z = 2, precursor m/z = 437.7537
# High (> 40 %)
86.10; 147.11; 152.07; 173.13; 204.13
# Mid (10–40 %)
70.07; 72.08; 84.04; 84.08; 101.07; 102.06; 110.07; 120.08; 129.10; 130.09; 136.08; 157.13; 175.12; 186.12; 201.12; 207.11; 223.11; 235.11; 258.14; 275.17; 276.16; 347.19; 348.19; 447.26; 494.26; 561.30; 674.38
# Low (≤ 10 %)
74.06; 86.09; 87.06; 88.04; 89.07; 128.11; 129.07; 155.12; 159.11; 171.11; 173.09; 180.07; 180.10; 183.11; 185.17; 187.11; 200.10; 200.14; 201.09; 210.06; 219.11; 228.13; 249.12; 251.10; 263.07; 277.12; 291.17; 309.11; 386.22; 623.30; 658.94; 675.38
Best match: TVLNVGSGK
Posterior probability: 0.99
Other possibilities: n/a
Modifications: none
Elemental formula: C37H67N11O13
Error: +1.0 ppm
Backbone bonds with an ion: 6 of 8
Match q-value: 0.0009
Protein's organism: Caenorhabditis elegans
Neutral mass: 873.493 Da
Assignments: {"147.11": "y1", "204.13": "y2", "291.17": "y3", "447.26": "y5", "561.30": "y6", "674.38": "y7", "201.12": "b2", "129.10": "y1-18", "130.09": "y1-17", "186.12": "y2-18", "187.11": "y2-17", "183.11": "b2-18", "74.06": "a1", "173.13": "a2", "200.14": "internal LN-28", "228.13": "internal LN", "72.08": "Imm-V", "84.08": "Imm-K-17", "86.10": "Imm-L/I", "87.06": "Imm-N"}

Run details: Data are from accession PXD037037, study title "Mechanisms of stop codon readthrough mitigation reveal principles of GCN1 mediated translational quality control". The study's record names Caenorhabditis elegans and Homo sapiens. Proteins were cut into peptides with trypsin. Setup: Q Exactive HF, HCD.